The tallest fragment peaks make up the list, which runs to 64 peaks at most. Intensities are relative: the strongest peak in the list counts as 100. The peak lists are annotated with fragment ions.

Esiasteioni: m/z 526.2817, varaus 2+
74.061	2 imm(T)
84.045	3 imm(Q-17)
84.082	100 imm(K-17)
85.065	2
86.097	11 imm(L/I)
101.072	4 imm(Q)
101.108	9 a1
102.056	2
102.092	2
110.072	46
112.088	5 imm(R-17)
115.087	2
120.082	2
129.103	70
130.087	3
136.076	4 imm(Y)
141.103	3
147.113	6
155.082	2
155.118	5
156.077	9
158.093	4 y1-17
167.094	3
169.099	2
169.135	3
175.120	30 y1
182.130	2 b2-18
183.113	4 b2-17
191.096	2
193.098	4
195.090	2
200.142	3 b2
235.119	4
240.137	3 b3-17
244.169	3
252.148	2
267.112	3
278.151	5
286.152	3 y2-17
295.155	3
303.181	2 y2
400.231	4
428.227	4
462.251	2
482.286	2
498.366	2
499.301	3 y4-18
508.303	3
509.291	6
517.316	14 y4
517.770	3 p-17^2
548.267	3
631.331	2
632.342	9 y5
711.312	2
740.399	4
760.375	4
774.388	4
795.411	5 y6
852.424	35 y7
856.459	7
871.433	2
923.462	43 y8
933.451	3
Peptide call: KAGYDTIQR
Chance of being right: 0.99
Other candidates: none close
Modifications: none | Chemical formula: C45H74N14O15 | Calculated mass: 1050.5458 Da | Error: +2.9 ppm | Intensity explained: 56% | Protein match: Oligopeptide-binding protein AppA (appA1, A0ABY3YTY8) | Protein positions: 471-479 | Organism: Streptomyces rimosus

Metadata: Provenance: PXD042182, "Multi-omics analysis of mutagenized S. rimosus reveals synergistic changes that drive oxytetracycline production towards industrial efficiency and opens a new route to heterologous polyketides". Derived from Streptomyces rimosus subsp. rimosus. Conditions of this sample: material: cells. Enzyme: trypsin. Mass spectrometer: Q Exactive HF. Processing: isotope clusters collapsed and converted to charge 1; other peaks left as measured.